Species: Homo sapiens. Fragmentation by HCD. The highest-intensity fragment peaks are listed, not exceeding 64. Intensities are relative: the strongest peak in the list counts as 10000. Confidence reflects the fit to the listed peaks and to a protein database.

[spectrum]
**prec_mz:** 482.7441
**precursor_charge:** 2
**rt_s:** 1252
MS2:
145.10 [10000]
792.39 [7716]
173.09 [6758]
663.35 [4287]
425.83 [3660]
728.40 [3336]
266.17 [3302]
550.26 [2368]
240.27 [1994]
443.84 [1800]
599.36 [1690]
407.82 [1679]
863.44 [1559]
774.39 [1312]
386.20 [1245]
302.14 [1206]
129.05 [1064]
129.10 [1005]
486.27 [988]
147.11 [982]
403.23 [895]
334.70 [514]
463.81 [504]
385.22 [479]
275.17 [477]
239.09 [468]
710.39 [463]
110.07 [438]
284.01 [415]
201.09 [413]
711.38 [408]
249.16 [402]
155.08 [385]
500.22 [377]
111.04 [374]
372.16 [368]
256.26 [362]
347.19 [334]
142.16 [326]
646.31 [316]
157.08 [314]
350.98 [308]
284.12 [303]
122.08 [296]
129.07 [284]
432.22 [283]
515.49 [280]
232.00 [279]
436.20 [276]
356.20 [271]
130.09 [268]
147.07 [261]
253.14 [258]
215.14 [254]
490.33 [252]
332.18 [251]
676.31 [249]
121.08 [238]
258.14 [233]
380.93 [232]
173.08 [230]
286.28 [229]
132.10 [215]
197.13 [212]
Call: TAELM[Oxidation]QQK
Posterior probability: 99%
PTMs: oxidation on M5 | Chemical formula: C39H69N11O15S | Calculated monoisotopic mass: 963.4695 Da | Explained intensity: 66% | Cleavages seen: 7 of 7 | Measured neutral mass: 963.474 Da | Stretches of unproven order: none
Interpreted peaks: [(147.11, "y1"), (275.17, "y2"), (403.23, "y3"), (550.26, "y4"), (663.35, "y5"), (332.18, "y5^2"), (792.39, "y6"), (863.44, "y7"), (432.22, "y7^2"), (173.09, "b2"), (302.14, "b3"), (129.10, "y1-H2O"), (130.09, "y1-NH3"), (258.14, "y2-NH3"), (385.22, "y3-H2O"), (386.20, "y3-NH3"), (486.27, "y4-CH4SO"), (599.36, "y5-CH4SO"), (728.40, "y6-CH4SO"), (774.39, "y6-H2O"), (155.08, "b2-H2O"), (284.12, "b3-H2O"), (145.10, "a2"), (201.09, "int(AE)")]